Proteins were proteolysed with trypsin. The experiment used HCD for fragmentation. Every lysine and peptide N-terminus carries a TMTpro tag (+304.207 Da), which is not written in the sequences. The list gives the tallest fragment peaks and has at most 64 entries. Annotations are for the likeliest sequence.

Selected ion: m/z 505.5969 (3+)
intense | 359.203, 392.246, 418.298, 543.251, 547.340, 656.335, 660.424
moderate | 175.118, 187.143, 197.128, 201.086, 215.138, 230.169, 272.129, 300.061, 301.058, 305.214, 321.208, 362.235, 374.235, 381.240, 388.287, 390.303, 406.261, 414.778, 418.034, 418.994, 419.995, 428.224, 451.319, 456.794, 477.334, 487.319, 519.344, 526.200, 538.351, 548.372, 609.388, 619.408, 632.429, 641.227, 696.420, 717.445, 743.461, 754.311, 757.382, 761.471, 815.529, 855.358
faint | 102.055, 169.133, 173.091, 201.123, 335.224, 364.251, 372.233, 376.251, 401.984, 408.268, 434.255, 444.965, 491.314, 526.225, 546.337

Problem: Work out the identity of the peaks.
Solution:
175.12: y1 +R
359.20: y3 +PS
526.20: y4 +S(ph)
641.23: y5 +D
754.31: y6 +I
855.36: y7 +T
418.30: b1 +L
547.34: b2 +E
660.42: b3 +L
761.47: b4 +T
428.22: y4-H3PO4
543.25: y5-H3PO4
272.13: y5-H3PO4(2+)
656.34: y6-H3PO4
757.38: y7-H3PO4
743.46: b4-H2O
390.30: a1
519.34: a2
632.43: a3
187.14: int LT-CO
197.13: int LT-H2O
215.14: int LT
102.06: imm E
305.21: intact tag

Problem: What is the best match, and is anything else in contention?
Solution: {"LELTIDS(ph)PSR": "high, 98%"}

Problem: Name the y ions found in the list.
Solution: y1, y3, y4, y5, y6 and y7.